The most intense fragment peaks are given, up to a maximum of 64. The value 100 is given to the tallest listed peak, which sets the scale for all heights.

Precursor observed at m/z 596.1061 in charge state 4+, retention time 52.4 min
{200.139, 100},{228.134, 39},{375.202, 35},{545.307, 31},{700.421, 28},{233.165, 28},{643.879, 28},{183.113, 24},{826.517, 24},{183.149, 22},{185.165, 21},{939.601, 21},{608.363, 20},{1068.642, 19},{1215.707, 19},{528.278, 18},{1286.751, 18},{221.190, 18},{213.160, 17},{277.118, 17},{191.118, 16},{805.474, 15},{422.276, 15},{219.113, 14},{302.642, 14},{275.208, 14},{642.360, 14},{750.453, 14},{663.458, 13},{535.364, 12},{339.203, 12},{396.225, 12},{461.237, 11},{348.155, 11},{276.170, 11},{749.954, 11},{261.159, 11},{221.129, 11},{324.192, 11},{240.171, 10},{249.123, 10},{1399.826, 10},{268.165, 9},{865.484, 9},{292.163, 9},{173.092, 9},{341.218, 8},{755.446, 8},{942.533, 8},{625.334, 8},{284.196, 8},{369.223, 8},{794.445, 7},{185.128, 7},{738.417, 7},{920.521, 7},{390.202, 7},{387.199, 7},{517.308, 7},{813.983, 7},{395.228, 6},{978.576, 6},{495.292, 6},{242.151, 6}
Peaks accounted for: {"y2": 275.208, "y3": 422.276, "y4": 535.364, "y5": 663.458, "y6": 826.517, "y7": 939.601, "y8": 1068.642, "y9": 1215.707, "y9^2+": 608.363, "y10": 1286.751, "y10^2+": 643.879, "y11": 1399.826, "y11^2+": 700.421, "y12^2+": 749.954, "y13^2+": 813.983, "b2": 228.134, "b3": 375.202, "b5": 545.307, "b6": 642.360, "b7": 755.446, "y13-17^2+": 805.474, "b5-17": 528.278, "b6-17": 625.334, "b7-17": 738.417, "b8-18": 865.484, "a2": 200.139, "internal-LA": 185.128, "internal-VL-28": 185.165, "internal-AF-28": 191.118, "internal-VL": 213.160, "internal-AF": 219.113, "internal-LF-28": 233.165, "internal-IQ": 242.151, "internal-FE-28": 249.123, "internal-LF": 261.159, "internal-LGP": 268.165, "internal-FK": 276.170, "internal-FE": 277.118, "internal-VLA": 284.196, "internal-YK": 292.163, "internal-PIQ": 339.203, "internal-IQV": 341.218, "internal-AFE": 348.155, "internal-FEL": 390.202, "internal-GPIQ": 396.225, "internal-LAFE": 461.237, "y12^2+ M+1": 750.453}
Peptide matches:
* NLFLGPIQVLAFELYKIFKK: near certain
Mods: none
Formula: C119H185N25O26
Precursor error: +1.3 ppm
Cleavages seen: 16 of 19
Protein: Annexin (EmuJ_000041300, A0A087VX61)
Location: 71-90
Taxon: Echinococcus multilocularis
Measured neutral mass: 2380.395 Da

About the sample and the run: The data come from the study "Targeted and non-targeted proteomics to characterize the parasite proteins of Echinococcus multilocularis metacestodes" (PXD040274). The sample analysed here came from Echinococcus multilocularis. Experimental condition: material: metacestode vesicle tissue; method: nanoLC C18, Q Exactive, data-dependent label-free. Proteolysis was carried out with trypsin. Ion dissociation was performed by HCD.